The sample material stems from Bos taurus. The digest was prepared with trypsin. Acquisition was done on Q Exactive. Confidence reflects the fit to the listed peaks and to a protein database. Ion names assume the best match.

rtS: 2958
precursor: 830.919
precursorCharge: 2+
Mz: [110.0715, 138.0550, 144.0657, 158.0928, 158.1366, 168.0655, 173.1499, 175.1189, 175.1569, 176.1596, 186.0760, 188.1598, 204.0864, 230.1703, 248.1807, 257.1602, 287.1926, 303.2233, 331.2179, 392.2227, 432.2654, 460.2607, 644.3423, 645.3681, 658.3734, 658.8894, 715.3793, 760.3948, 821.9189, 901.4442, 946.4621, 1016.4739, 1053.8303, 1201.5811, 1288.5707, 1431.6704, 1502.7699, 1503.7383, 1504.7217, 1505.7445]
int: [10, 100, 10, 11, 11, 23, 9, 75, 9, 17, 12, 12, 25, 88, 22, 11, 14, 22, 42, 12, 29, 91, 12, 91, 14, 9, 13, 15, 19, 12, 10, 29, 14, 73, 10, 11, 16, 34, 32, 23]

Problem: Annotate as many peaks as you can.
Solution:
175.1189: y1 +R
645.3681: y6
760.3948: y7 +D
946.4621: y9 +GE
1201.5811: y12 +PSA
331.2179: b1 +[+229.1629]-T
460.2607: b2 +E
644.3423: b4 +PS
715.3793: b5 +A
901.4442: b7 +GE
1016.4739: b8 +D
158.0928: y1-NH3
257.1602: y2-NH3
303.2233: a1
432.2654: a2
821.9189: parent-H2O^2+
230.1703: tag ion

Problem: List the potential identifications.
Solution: [+229.1629]-TEPSAGEDGSQVVR 0.99

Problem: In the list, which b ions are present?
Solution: b1, b2, b4, b5, b7 and b8.

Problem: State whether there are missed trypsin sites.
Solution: It has none.

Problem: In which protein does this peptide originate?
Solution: Coagulation factor X (F10, P00743), residues 220 to 233; number of other genes with the same peptide: 1.